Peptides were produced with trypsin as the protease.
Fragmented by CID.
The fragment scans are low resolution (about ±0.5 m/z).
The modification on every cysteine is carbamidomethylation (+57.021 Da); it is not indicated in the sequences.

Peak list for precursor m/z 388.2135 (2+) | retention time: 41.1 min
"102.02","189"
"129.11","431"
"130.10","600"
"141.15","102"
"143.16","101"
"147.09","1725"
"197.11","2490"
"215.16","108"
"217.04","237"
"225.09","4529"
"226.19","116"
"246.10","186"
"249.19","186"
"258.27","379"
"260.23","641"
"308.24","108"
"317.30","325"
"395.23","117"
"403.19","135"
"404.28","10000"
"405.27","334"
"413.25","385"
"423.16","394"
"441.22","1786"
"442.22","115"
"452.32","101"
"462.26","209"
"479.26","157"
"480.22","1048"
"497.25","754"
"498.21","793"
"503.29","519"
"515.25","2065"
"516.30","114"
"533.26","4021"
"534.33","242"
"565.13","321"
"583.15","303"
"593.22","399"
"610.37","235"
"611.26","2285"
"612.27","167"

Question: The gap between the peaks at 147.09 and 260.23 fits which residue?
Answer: The difference is 113.14, which corresponds to leucine or isoleucine (L/I), residue mass 113.08.

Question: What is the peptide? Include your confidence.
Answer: ELESGLK
Match confidence: high
Runners-up: none

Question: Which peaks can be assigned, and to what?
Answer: 129.11 y1-H2O; 130.10 y1-NH3; 147.09 y1; 225.09 b2-H2O; 260.23 y2; 317.30 y3; 404.28 y4; 405.27 y4 13C; 441.22 b4-H2O; 442.22 b4-H2O 13C; 498.21 b5-H2O; 515.25 y5-H2O; 533.26 y5; 534.33 y5 13C; 611.26 b6-H2O; 612.27 b6-H2O 13C

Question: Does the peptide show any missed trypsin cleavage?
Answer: No missed cleavages.

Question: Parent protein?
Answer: AAA family ATPase (AZI87_07965, A0A161PFA4, Bdellovibrio bacteriovorus), residues 491 to 497 (shared; other genes: 3).